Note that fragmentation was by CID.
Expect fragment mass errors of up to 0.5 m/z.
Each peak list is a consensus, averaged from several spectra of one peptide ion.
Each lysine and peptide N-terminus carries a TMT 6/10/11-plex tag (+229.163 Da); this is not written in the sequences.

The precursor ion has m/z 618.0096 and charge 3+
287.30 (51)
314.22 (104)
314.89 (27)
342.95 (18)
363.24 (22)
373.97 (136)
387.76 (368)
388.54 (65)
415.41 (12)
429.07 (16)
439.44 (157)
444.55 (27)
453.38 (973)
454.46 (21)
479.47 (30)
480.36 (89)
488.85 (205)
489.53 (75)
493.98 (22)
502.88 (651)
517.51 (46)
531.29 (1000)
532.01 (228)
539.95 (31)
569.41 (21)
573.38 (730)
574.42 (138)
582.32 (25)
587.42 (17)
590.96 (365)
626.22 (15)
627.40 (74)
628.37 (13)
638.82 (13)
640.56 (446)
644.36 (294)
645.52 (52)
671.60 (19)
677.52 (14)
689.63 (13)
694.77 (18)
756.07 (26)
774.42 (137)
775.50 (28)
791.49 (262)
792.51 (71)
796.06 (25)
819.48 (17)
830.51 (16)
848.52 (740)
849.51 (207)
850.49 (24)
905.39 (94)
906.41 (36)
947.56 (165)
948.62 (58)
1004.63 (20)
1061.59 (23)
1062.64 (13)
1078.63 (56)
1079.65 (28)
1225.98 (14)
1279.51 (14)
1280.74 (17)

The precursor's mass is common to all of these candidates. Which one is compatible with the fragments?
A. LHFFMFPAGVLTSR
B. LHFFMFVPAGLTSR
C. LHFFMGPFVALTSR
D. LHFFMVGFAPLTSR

LHFFMVGFAPLTSR, candidate D. Compare the matched b and y ions: 14 for A, 14 for B, 14 for C and 25 for D.

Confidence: 0.99
Marked peaks: y3 363.24; y5 573.38; y5 2+ 287.30; y6 644.36; y7 791.49; y8 848.52; y9 947.56; y10 1078.63; y10 2+ 539.95; b2 480.36; b3 2+ 314.22; b4 2+ 387.76; b5 905.39; b5 2+ 453.38; b6 1004.63; b6 2+ 502.88; b7 1061.59; b7 2+ 531.29; b9 2+ 640.56; b12 2+ 796.06; b4 or y7-NH3 774.42; y5 iso1 574.42; y6 iso1 645.52; y7 iso1 792.51; y8 iso1 849.51; b5 iso1 906.41; y9 iso1 948.62; b7 iso1 1062.64; y10 iso1 1079.65